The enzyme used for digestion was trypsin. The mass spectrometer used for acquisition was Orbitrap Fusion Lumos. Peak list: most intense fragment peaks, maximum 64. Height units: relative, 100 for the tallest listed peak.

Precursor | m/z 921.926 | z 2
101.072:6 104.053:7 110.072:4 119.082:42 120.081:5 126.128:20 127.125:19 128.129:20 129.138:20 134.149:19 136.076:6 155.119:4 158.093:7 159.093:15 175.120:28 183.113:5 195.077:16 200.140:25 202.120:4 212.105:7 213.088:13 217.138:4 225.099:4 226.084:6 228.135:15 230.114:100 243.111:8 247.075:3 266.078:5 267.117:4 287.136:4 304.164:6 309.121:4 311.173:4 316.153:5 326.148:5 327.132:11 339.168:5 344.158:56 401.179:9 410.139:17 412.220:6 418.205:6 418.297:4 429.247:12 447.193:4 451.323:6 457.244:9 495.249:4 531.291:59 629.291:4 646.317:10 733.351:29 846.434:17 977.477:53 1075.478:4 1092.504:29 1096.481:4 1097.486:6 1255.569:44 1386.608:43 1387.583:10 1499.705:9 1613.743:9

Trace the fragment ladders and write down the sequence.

The 2+ precursor ion, m/z 921.926, has neutral mass 1841.837 Da.

y ladder (C-terminus first), start = water + proton (19.018):
y1 175.120: +156.102 = R
y2 304.164: +129.044 = E
y3 418.205: +114.041 = N
y4 531.291: +113.086 = L/I
y5 646.317: +115.026 = D
y6 733.351: +87.034 = S
y7 846.434: +113.083 = L/I
y8 977.477: +131.043 = M
y9 1092.504: +115.027 = D
y10 1255.569: +163.065 = Y
y11 1386.608: +131.039 = M
y12 1499.705: +113.097 = L/I
y13 1613.743: +114.038 = N
Remainder from the last y ion to MH+: 229.10 = maybe Q + T; order not shown

With a proton (1.007) as the starting point, the b ladder from the N-terminus reads:
b2 230.114: +229.107 = maybe Q + T; order not shown
b3 344.158: +114.044 = N
b4 457.244: +113.086 = L/I

From these steps alone: [229.107]NLMYDMLSDLNER. Leu and Ile weigh the same, so both are written L.

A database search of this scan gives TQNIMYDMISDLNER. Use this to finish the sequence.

229.107 = TQ (calculated 229.106)
Total: 1841.829 Da calculated, 1841.837 Da from the precursor.

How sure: high
Annotation: 101.072 immonium Q, 104.053 immonium M, 136.076 immonium Y, 158.093 y1-NH3, 175.120 y1, 200.140 internal NI-CO, 202.120 a2, 212.105 b2-H2O, 213.088 b2-NH3, 228.135 internal NI, 230.114 b2, 243.111 internal QN, 247.075 internal DM, 287.136 y2-NH3, 304.164 y2, 316.153 internal ISD, 326.148 b3-H2O, 327.132 b3-NH3, 344.158 b3, 401.179 y3-NH3, 410.139 internal MYD, 418.205 y3, 429.247 a4, 447.193 internal DMIS, 457.244 b4, 531.291 y4, 629.291 y5-NH3, 646.317 y5, 733.351 y6, 846.434 y7, 977.477 y8, 1075.478 y9-NH3, 1092.504 y9, 1255.569 y10, 1386.608 y11, 1499.705 y12, 1613.743 y13